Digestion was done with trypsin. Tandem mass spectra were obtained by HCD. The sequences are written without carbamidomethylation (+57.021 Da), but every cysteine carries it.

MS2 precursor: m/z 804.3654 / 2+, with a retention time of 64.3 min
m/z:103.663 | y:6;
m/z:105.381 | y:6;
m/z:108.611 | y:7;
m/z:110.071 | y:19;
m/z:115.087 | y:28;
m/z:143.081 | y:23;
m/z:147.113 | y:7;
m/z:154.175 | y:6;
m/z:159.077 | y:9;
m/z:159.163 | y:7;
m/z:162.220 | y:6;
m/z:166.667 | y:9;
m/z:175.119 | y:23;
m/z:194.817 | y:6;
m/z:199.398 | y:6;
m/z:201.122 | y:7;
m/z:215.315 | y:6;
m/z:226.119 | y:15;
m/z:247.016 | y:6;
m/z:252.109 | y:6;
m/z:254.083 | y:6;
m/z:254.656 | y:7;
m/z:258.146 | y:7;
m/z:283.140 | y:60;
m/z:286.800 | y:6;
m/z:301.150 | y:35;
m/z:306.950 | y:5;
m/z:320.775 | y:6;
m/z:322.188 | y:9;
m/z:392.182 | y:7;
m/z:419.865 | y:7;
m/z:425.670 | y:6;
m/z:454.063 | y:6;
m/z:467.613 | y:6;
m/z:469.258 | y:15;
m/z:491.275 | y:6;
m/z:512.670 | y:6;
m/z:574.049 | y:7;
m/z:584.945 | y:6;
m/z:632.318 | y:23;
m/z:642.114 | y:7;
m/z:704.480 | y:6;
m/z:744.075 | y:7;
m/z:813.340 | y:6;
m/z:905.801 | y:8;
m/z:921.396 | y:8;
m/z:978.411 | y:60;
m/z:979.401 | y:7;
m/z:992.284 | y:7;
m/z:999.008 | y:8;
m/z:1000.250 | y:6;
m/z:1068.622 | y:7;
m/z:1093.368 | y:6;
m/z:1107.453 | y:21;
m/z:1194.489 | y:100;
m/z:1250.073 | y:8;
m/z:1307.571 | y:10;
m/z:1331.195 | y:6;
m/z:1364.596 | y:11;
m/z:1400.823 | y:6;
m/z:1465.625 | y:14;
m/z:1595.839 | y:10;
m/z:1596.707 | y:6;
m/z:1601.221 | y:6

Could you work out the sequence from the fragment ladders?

Neutral precursor mass: 1606.716 Da, from m/z 804.3654 at charge 2+.

y ions, from the C-terminus, starting at water plus a proton (19.018):
y1 175.119: +156.101 = R
y2 322.188: +147.069 = F
y3 469.258: +147.070 = F
y4 632.318: +163.060 = Y
y6 921.396: +289.078 = a gap that may be C(+57.02) + E (this step gives no order)
y7 978.411: +57.015 = G
y8 1107.453: +129.042 = E
y9 1194.489: +87.036 = S
y10 1307.571: +113.082 = L/I
y11 1364.596: +57.025 = G
y12 1465.625: +101.029 = T
MH+ minus the last y ion: 142.10 = residues not identified by this step

Starting from a proton (1.007), the b series reads from the N-terminus:
b? 143.081: +142.074 = possibly A + A
b? 301.150: +158.069 = a gap that may be A + S, or G + T (this step gives no order)

What the steps support is (142.074 Da)TGLSEG(289.078 Da)YFFR; they leave the rest open. Mass does not tell L from I, so L stands for either.

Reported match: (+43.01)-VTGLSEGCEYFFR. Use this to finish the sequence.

142.074: (+43.01)-V, 142.074 by calculation
289.078: C(+57.02)E, 289.073 by calculation
Its calculated mass is 1606.709 Da, and the precursor gives 1606.716.

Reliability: confident, 99%
Marked peaks:
| m/z | ion |
|---|---|
| 115.087 | a1 |
| 143.081 | b1 |
| 159.077 | int(TG) |
| 175.119 | y1 |
| 201.122 | int(LS) |
| 226.119 | b2-H2O |
| 258.146 | int(GLS) |
| 283.140 | b3-H2O |
| 301.150 | b3 |
| 322.188 | y2 |
| 469.258 | y3 |
| 632.318 | y4 |
| 921.396 | y6 |
| 978.411 | y7 |
| 1107.453 | y8 |
| 1194.489 | y9 |
| 1307.571 | y10 |
| 1364.596 | y11 |
| 1465.625 | y12 |